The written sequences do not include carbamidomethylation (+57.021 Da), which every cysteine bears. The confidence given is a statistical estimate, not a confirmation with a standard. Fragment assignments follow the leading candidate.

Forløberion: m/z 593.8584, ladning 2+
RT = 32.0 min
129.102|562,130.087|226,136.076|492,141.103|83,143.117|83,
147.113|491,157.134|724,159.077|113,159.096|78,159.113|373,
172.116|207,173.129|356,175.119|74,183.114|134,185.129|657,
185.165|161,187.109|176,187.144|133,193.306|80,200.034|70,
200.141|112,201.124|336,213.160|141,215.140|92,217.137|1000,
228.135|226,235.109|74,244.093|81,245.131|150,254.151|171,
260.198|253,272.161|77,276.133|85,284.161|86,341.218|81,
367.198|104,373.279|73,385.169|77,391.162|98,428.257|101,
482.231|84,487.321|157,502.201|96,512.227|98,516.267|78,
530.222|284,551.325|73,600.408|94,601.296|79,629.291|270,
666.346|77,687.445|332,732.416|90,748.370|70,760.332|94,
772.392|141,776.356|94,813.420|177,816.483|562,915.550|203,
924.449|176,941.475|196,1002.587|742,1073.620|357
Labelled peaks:
147.113 y1
260.198 y2
373.279 y3
487.321 y4
600.408 y5
687.445 y6
816.483 y7
915.550 y8
1002.587 y9
1073.620 y10
185.129 b2
272.161 b3
129.102 y1-H2O
130.087 y1-NH3
254.151 b3-H2O
157.134 a2
341.218 int(INI)
First choice: IASVESINILK, 99%
PTMs: none | Molecular formula: C53H95N13O17 | Mass error: +4.5 ppm | Measured neutral mass: 1185.702 Da

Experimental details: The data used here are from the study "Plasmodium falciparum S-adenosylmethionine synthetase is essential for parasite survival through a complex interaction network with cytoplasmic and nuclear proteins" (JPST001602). Recorded for this sample: organism: Plasmodium falciparum; strain: NF54; extract: streptavidin pull-down of biotinylated proteins; method: nanoLC-MS/MS Orbitrap Exploris 480 DDA positive mode. Proteolysis was carried out with trypsin. Which fragmentation method? HCD.